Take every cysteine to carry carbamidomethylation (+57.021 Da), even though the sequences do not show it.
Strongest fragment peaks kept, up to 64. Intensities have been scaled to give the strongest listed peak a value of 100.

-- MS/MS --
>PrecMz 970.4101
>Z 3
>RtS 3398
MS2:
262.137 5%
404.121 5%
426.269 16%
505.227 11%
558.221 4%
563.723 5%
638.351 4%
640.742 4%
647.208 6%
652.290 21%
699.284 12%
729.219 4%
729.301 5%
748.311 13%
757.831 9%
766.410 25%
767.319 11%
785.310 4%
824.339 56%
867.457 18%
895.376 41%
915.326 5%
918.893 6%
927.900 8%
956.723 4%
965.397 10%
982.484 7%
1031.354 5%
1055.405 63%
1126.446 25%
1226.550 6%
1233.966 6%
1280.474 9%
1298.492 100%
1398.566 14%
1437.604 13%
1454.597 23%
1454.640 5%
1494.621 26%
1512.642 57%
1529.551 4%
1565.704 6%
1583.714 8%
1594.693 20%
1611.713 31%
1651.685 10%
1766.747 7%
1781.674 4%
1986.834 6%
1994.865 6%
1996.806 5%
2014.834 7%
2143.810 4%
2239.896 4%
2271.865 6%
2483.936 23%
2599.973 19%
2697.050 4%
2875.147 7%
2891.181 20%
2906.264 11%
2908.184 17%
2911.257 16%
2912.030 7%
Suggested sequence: LVVNPDQTDEDNDGVGDACAGDFDQDK
Probability correct: 0.99
Formula: C117H177N33O52S | Calculated mass: 2908.1941 Da | Error: +4.9 ppm | Backbone bonds with an ion: 20 of 26 | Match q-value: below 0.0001 | Measured neutral mass: 2908.208 Da | Order not shown by the fragments: V3-N4, P5-D6, E10-D11, G16-D17, D24-Q25, D26-K27
Matched peaks:
| m/z | ion |
|---|---|
| 262.137 | y2 |
| 505.227 | y4 |
| 652.290 | y5 |
| 767.319 | y6 |
| 824.339 | y7 |
| 895.376 | y8 |
| 1055.405 | y9 |
| 1126.446 | y10 |
| 563.723 | y10^2 |
| 1298.492 | y12 |
| 699.284 | y13^2 |
| 1454.597 | y14 |
| 785.310 | y15^2 |
| 2143.810 | y20 |
| 2271.865 | y21 |
| 2483.936 | y23 |
| 2697.050 | y25 |
| 1398.566 | y26^2 |
| 426.269 | b4 |
| 638.351 | b6 |
| 766.410 | b7 |
| 867.457 | b8 |
| 982.484 | b9 |
| 1226.550 | b11 |
| 1512.642 | b14 |
| 1611.713 | b15 |
| 2014.834 | b19 |
| 1280.474 | y12-H2O |
| 640.742 | y12-H2O^2 |
| 1781.674 | y17-NH3 |
| 1233.966 | y23-NH3^2 |
| 1437.604 | b13-H2O |
| 1494.621 | b14-H2O |
| 1594.693 | b15-NH3 |
| 1766.747 | b17-NH3 |
| 1996.806 | b19-H2O |
| 2239.896 | b22-H2O |
| 1583.714 | a15 |
| 1986.834 | a19 |
| 404.121 | int. GDAC |

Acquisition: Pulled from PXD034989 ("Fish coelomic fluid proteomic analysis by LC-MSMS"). The protease here was trypsin. Instrument used: timsTOF Pro.